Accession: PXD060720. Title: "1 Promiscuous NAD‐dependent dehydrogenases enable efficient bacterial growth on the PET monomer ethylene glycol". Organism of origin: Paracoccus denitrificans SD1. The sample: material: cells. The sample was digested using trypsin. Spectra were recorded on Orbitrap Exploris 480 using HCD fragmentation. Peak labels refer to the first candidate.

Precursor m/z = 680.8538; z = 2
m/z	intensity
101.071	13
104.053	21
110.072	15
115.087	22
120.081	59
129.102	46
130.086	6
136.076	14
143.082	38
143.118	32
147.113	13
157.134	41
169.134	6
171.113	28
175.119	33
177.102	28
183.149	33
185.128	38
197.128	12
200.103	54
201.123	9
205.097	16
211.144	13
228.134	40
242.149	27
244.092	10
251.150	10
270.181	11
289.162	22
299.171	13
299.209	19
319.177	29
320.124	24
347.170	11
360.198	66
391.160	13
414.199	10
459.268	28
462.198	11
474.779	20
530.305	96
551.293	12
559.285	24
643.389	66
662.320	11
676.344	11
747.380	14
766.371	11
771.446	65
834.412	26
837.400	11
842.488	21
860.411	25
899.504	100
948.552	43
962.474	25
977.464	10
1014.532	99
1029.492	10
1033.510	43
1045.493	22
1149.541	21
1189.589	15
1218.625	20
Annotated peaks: 101.071 immonium Q, 115.087 a2, 120.081 immonium F, 143.082 b2, 157.134 internal-IA-CO, 175.119 y1, 177.102 internal-GF-CO, 185.128 internal-IA, 200.103 b3, 205.097 internal-GF, 242.149 internal-QI, 244.092 internal-DGA, 289.162 y3, 299.171 internal-AVAG, 319.177 a4, 320.124 internal-GFD, 347.170 b4, 360.198 y4, 391.160 internal-AGFD, 459.268 y5, 462.198 b5, 530.305 y6, 643.389 y7, 771.446 y8, 842.488 y9, 899.504 y10, 1014.532 y11, 1218.625 y13
Likeliest peptide: AAGFDGAQIAVAGGR (very strong, 99%)
Molecular formula: C58H93N19O19
Theoretical neutral mass: 1359.6895 Da
Precursor error: +2.6 ppm
Bond coverage: 12 of 14
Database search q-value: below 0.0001
Residues the ladder does not order: none
Likely also present: AVGVAQSAAEIGMR [z=2] - 171.113 b2, 228.134 b3, 676.344 y6, 747.380 y7, 834.412 y8, 962.474 y9, 1033.510 y10